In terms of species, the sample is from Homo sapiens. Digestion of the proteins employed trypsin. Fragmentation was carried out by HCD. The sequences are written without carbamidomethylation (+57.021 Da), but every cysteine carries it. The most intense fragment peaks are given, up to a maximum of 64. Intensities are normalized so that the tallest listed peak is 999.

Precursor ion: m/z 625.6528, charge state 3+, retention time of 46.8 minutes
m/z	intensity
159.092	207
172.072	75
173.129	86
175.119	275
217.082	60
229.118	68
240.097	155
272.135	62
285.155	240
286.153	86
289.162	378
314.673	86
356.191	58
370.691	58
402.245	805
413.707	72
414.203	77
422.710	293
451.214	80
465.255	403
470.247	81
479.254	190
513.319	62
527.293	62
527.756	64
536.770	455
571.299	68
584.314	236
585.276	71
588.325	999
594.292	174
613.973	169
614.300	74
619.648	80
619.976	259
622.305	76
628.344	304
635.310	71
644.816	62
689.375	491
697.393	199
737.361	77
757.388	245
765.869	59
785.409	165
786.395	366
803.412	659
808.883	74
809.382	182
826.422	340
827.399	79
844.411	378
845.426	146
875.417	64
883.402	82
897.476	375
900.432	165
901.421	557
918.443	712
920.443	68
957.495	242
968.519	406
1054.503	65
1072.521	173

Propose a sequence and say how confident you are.
KRVEDESLDNTWLNR (confident, 99%)

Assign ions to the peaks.
y1 = 175.12, y2 = 289.16, y3 = 402.25, y4 = 588.33, y5 = 689.38, y6 = 803.41, y7 = 918.44, b4 = 513.32, b5 = 628.34, b5^2 = 314.67, b6 = 757.39, b7 = 844.41, b7^2 = 422.71, b8 = 957.50, b8^2 = 479.25, b9 = 1072.52, b9^2 = 536.77, b12^2 = 737.36, y2-NH3 = 272.14, y4-NH3 = 571.30, y4-NH3^2 = 286.15, y6-H2O = 785.41, y6-NH3 = 786.40, y7-H2O = 900.43, y7-NH3 = 901.42, y7-NH3^2 = 451.21, b7-NH3 = 827.40, b7-H2O^2 = 413.71, b7-NH3^2 = 414.20, b8-H2O^2 = 470.25, b9-H2O = 1054.50, b9-H2O^2 = 527.76, b10-NH3^2 = 585.28, b11-H2O^2 = 635.31, parent-H2O^3 = 619.65, parent-NH3^3 = 619.98, int ES = 217.08, int VE = 229.12, immonium W = 159.09

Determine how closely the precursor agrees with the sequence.
The error is +4.4 ppm relative to the theoretical m/z of 625.6500.

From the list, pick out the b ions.
b4, b5, b6, b7, b8, b9 and b12.

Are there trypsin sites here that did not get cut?
2; cleavage was missed after K1 and R2.